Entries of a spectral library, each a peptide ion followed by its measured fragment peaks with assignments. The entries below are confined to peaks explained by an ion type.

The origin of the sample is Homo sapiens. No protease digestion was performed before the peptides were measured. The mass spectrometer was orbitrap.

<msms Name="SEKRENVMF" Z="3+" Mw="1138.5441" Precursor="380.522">
<mass>826.41 744.36 727.33 630.32 528.29 422.72 422.22 217.08 189.09 166.09 120.08</mass>
<intensity>10 43 10 7 4 5 5 7 15 46 100</intensity>
<ion>"b7-NH3+" "b6+" "b6-NH3+" "b5+" "internal KREN" "b7++ iso1" "b7++" "b2+" "a2+" "y1+" "imm F"</ion>
</msms>
How sure: 0.99

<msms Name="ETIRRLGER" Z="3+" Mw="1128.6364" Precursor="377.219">
<mass>1129.65 1000.60 983.58 955.53 927.54 899.56 882.53 769.44 630.37 613.34 474.27 361.18 175.12</mass>
<intensity>100 15 30 5 4 3 36 29 7 4 8 12 14</intensity>
<ion>"precursor+" "y8+" "y8-NH3+" "b8+" "a8+" "y7+" "y7-NH3+" "y6-NH3+" "y5+" "y5-NH3+" "y4+" "y3+" "y1+"</ion>
</msms>
How sure: 0.99

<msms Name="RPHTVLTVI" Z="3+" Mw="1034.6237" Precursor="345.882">
<mass>787.46 704.42 676.43 591.34 573.33 563.34 492.27 254.16 237.14 132.10</mass>
<intensity>100 29 23 94 30 70 74 80 25 93</intensity>
<ion>"b7-H2O+" "b6+" "a6+" "b5+" "b5-H2O+" "a5+" "b4+" "b2+" "b2-NH3+" "y1+"</ion>
</msms>
How sure: 0.99

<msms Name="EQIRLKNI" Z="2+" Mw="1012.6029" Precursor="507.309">
<mass>884.57 882.52 865.49 768.47 756.51 750.46 739.49 643.43 626.40 622.36 527.29 511.37 509.28 432.76 398.29 258.11 246.15 240.10 229.12 132.10</mass>
<intensity>13 74 91 100 59 62 14 41 17 25 33 17 39 20 16 21 16 32 26 14</intensity>
<ion>"y7+" "b7+" "b7-NH3+" "b6+" "y6+" "b6-H2O+" "y6-NH3+" "y5+" "y5-NH3+" "b5-H2O+" "b4+" "internal IRLK" "b4-H2O+" "b7-H2O++" "internal RLK" "b2+" "y2+" "b2-H2O+" "y2-NH3+" "y1+"</ion>
</msms>
How sure: 0.99